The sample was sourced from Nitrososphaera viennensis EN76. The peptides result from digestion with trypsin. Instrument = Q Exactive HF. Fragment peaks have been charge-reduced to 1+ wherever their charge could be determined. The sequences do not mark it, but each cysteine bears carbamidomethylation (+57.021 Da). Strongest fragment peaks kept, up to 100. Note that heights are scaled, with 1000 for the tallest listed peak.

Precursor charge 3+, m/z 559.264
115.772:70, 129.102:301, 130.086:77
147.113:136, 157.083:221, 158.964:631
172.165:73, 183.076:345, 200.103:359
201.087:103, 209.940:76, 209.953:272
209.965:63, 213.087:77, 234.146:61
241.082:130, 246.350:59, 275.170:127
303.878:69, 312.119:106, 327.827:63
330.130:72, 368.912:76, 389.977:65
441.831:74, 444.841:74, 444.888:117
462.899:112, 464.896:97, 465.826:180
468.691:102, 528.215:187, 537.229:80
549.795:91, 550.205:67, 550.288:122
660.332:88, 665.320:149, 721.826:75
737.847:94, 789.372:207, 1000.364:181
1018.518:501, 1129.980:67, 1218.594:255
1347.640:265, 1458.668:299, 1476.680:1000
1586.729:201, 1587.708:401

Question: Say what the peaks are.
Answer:
147.113 y1 +K
275.170 y3 +GA
660.332 y6 +QQE
789.372 y7 +E
1018.518 y9 +TK
1218.594 y11 +AE
1347.640 y12 +E
1476.680 y13 +E
200.103 b2 +AQ
129.102 y1-H2O
130.086 y1-NH3
665.320 y12-H2O(2+)
1458.668 y13-H2O
1586.729 y14-H2O
1587.708 y14-NH3
183.076 b2-NH3
312.119 b3-NH3
201.087 int EA
330.130 int EEA

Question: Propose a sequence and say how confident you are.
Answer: AQEEAETKEQQEGAK [99%]

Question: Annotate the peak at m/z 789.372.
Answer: mz=789.372; ion=y7; description=the last 7 residues (EQQEGAK), charge 1+

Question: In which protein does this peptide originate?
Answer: Iron-sulfur cluster carrier protein (NVIE_003770, A0A060HCV6), residues 350 to 364.